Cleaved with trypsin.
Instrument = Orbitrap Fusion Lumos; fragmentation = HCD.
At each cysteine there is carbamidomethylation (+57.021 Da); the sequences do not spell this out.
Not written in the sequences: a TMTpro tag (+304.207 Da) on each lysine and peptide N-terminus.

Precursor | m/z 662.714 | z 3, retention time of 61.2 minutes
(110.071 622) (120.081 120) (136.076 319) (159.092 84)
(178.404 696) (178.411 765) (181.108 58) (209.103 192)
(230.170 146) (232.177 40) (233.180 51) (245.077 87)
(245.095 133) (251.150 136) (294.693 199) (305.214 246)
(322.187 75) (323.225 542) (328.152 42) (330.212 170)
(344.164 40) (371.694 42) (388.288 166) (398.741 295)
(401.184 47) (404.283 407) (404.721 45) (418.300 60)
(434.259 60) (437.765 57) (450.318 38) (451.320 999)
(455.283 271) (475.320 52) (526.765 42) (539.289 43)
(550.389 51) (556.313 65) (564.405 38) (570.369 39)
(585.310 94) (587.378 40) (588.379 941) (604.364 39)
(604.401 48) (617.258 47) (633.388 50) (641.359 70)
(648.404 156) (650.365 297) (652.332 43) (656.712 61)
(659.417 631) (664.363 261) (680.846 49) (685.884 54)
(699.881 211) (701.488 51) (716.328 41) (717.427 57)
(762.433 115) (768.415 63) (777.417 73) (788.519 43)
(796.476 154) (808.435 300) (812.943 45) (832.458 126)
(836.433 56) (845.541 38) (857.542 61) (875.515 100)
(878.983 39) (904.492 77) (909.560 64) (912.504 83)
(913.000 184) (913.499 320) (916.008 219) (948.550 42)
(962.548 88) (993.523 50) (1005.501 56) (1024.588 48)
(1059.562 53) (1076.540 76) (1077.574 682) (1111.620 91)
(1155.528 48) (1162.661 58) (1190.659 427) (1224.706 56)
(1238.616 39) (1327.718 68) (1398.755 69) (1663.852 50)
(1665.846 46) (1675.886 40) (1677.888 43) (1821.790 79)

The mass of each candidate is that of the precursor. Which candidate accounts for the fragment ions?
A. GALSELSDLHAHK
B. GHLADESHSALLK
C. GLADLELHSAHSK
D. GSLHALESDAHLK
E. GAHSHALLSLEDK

Option A, GALSELSDLHAHK.

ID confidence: very strong, 98%
Assignments:
m/z 451.320: y1
m/z 588.379: y2
m/z 294.693: y2++
m/z 659.417: y3
m/z 330.212: y3++
m/z 796.476: y4
m/z 398.741: y4++
m/z 909.560: y5
m/z 455.283: y5++
m/z 1024.588: y6
m/z 1111.620: y7
m/z 556.313: y7++
m/z 1224.706: y8
m/z 633.388: b4
m/z 762.433: b5
m/z 875.515: b6
m/z 962.548: b7
m/z 1077.574: b8
m/z 1190.659: b9
m/z 1327.718: b10
m/z 664.363: b10++
m/z 1398.755: b11
m/z 699.881: b11++
m/z 768.415: b12++
m/z 570.369: y2-H2O
m/z 1059.562: b8-H2O
m/z 1162.661: a9
m/z 656.712: p-H2O+++
m/z 181.108: internal HA-CO
m/z 209.103: internal HA
m/z 251.150: internal LH
m/z 322.187: internal LHA
m/z 110.071: H immonium
m/z 305.214: intact tag